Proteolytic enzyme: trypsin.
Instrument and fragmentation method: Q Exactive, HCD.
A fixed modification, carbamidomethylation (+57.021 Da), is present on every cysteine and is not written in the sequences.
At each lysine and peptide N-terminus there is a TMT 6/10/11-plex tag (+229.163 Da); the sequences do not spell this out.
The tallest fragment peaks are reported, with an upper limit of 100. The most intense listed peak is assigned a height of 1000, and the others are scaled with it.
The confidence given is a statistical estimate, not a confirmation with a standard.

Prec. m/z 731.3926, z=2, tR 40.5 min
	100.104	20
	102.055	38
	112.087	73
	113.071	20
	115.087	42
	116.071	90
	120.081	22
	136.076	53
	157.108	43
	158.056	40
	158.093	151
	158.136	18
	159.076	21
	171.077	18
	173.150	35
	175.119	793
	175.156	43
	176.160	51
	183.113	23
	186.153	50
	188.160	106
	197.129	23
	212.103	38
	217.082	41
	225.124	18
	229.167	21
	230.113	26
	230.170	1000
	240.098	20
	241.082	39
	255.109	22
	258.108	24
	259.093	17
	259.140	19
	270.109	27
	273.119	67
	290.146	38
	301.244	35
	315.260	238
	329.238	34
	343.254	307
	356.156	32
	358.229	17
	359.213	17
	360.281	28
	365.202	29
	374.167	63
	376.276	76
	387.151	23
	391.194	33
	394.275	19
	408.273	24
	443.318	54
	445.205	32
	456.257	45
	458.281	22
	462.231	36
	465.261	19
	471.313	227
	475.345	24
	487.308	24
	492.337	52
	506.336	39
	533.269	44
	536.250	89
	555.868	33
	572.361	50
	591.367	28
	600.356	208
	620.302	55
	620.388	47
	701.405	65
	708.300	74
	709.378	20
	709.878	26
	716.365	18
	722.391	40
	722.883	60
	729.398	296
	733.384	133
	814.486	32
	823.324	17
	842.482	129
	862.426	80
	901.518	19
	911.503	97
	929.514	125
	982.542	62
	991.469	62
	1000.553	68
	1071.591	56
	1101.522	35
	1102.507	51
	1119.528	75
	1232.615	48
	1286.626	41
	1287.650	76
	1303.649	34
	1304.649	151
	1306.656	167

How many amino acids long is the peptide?
It contains 11 residues.

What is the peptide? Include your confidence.
LQEELSAATDR, 0.99

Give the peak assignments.
y1 175.119; y2 290.146; y3 391.194; y4 462.231; y5 533.269; y6 620.302; y7 733.384; y8 862.426; y9 991.469; y10 1119.528; b1 343.254; b2 471.313; b3 600.356; b4 729.398; b5 842.482; b6 929.514; b7 1000.553; b8 1071.591; y1-H2O 157.108; y1-NH3 158.093; y2-NH3 273.119; y3-NH3 374.167; y4-NH3 445.205; y10-H2O 1101.522; y10-NH3 1102.507; b6-H2O 911.503; b7-H2O 982.542; a1 315.260; a2 443.318; a3 572.361; a4 701.405; a5 814.486; a6 901.518; parent-H2O^2 722.391; parent-NH3^2 722.883; int SA 159.076; int SAA-H2O 212.103; int TD 217.082; int SAA 230.113; int QE-H2O 240.098; int EE-H2O 241.082; int QE 258.108; int EE 259.093; int QEE 387.151; E immonium 102.055; R-NH3 immonium 112.087; intact tag 230.170

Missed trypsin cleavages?
There are none.

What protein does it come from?
RUN and FYVE domain-containing protein 1 (Rufy1, Q8BIJ7), residues 343 to 353.

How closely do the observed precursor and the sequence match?
We calculate m/z 731.3910, so the error is +2.2 ppm.